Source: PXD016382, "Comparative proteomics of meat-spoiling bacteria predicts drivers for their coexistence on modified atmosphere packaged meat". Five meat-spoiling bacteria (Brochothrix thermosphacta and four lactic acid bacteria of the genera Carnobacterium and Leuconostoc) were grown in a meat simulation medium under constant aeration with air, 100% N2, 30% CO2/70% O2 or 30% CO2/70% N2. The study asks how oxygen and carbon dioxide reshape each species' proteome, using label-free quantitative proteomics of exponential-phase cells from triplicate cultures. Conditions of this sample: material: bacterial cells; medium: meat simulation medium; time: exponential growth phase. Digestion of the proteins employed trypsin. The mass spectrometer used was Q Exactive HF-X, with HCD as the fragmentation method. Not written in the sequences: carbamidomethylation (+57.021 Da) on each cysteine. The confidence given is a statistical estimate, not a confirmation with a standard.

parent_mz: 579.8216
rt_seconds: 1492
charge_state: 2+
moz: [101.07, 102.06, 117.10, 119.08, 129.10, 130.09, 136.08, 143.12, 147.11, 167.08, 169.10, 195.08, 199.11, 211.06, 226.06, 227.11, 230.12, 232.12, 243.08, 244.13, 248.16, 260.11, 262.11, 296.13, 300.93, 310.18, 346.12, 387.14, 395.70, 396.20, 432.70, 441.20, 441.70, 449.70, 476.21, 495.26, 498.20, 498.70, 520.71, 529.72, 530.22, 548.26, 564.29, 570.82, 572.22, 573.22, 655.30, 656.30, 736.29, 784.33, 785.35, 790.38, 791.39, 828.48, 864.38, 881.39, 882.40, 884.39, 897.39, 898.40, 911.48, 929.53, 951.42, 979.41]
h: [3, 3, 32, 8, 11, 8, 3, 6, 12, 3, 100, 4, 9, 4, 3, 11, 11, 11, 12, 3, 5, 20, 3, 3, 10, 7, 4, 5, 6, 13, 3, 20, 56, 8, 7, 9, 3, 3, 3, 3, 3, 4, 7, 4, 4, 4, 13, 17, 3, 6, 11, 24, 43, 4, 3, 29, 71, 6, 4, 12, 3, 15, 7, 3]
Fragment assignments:
929.53,y_9
147.11,y_1
230.12,b_2
129.10,y_1-H2O
130.09,y_1-NH3
248.16,y_2
828.48,y_8
570.82,p-H2O++
911.48,b_9
101.07,Imm-Q
Best match: TQTGNRPGVTK
Reliability: possible, 60%
Alternatives: -
Observed mass: 1157.629 Da